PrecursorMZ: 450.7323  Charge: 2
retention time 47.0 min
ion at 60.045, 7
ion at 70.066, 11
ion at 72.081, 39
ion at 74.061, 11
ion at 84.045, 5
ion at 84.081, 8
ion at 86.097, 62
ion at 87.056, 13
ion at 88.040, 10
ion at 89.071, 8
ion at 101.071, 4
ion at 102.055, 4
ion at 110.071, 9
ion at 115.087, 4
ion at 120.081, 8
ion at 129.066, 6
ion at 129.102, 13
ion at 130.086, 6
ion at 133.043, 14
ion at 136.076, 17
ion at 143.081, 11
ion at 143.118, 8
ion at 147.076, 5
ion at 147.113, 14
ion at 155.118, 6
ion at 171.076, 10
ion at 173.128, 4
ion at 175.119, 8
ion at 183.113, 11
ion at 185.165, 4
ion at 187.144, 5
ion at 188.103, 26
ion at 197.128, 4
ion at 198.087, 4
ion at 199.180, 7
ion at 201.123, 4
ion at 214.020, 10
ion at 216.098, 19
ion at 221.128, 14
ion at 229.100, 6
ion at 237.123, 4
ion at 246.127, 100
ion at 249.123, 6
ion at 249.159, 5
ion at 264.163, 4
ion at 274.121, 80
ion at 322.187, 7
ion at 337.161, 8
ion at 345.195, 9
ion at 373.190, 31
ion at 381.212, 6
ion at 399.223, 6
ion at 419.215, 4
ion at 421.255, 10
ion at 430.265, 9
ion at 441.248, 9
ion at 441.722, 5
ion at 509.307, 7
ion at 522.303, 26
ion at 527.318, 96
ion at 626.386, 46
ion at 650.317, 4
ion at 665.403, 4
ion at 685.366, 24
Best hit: NTYTVFR (confidence 98%)
Chemical formula: C41H61N11O12; Precursor mass error: -0.1 ppm; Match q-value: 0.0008; From protein: Endopeptidase (CNAG_04635, J9W0K6); Residues: 438-444; Measured neutral mass: 899.450 Da
Fragment annotation: 72.08 is immonium V, 74.06 is immonium T, 87.06 is a1+, 120.08 is immonium F, 136.08 is immonium Y, 175.12 is y1+, 188.10 is a2+, 198.09 is b2-H2O+, 216.10 is b2+, 322.19 is y2+, 421.26 is y3+, 441.72 is prec-H2O++, 522.30 is y4+, 685.37 is y5+
Another precursor seems to contribute: C(cam)LVPPSVK (2+, m/z 450.25): 147.11 is y1+, 274.12 is b2+, 373.19 is b3+, 430.27 is y4+, 527.32 is y5+, 626.39 is y6+

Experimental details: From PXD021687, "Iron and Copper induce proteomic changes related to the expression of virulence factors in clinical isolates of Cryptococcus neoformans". Species of origin: Cryptococcus neoformans VNI. Cleavage enzyme: trypsin. Data acquired on Q Exactive HF.